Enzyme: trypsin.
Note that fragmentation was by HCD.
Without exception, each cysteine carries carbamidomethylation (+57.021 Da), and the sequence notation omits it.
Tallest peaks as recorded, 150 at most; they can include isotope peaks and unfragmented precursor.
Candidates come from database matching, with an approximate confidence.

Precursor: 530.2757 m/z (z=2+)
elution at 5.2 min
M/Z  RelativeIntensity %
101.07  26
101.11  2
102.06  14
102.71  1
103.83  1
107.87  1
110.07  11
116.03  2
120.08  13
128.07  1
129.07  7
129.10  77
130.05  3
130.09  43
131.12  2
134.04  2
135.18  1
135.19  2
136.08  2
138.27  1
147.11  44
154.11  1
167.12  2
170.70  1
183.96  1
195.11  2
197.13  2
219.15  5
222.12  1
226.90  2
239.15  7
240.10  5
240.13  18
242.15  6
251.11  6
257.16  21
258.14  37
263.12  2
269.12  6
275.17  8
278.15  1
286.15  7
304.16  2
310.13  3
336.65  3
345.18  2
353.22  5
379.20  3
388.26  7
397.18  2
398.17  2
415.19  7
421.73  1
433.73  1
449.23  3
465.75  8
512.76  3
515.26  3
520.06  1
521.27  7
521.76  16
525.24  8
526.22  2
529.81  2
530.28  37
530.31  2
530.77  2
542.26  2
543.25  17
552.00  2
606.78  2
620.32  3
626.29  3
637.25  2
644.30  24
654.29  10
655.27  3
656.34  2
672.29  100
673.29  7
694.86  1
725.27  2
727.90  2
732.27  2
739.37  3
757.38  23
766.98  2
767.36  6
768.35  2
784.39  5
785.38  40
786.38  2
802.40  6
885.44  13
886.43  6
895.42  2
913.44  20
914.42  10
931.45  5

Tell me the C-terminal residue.
It is lysine (K).

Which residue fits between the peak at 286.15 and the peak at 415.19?
The gap amounts to 129.04; the matching residue is glutamate (E) at residue mass 129.04.

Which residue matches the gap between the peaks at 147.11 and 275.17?
The gap amounts to 128.06; the matching residue is glutamine (Q) at residue mass 128.06.

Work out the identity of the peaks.
y1 +K at 147.11; y2 +Q at 275.17; y3 +L at 388.26; y7++ at 465.75; b2 +ER at 286.15; b3 +E at 415.19; b4 +Q at 543.25; b5 +E at 672.29; b5++ at 336.65; b6 +L at 785.38; b7 +Q at 913.44; y1-H2O at 129.10; y1-NH3 at 130.09; y2-H2O at 257.16; y2-NH3 at 258.14; b2-NH3 at 269.12; b3-H2O at 397.18; b3-NH3 at 398.17; b4-H2O at 525.24; b4-NH3 at 526.22; b4-H2O++ at 263.12; b5-H2O at 654.29; b5-NH3 at 655.27; b6-H2O at 767.36; b6-NH3 at 768.35; b7-H2O at 895.42; a1 at 102.06; a4 at 515.26; a5 at 644.30; a6 at 757.38; a7 at 885.44; parent-H2O++ at 521.27; parent-NH3++ at 521.76; parent++ at 530.28; int. LQ at 242.15; imm(Q) at 101.07; imm(K) at 101.11; parent++ iso1 at 530.77; b5 iso1 at 673.29; b6 iso1 at 786.38

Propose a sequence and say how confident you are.
EREQELQK
Match confidence: 0.99
Alternative assignments: none close

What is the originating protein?
Spectrin alpha chain, erythrocytic 1 (Spta1, P08032), residues 2136 to 2143.

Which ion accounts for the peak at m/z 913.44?
m/z 913.44, ion b7, the first 7 residues (EREQELQ), charge 1+.

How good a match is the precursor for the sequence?
That is an error of +1.1 ppm, since the calculated m/z is 530.2751.

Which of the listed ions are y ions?
y1, y2, y3 and y7.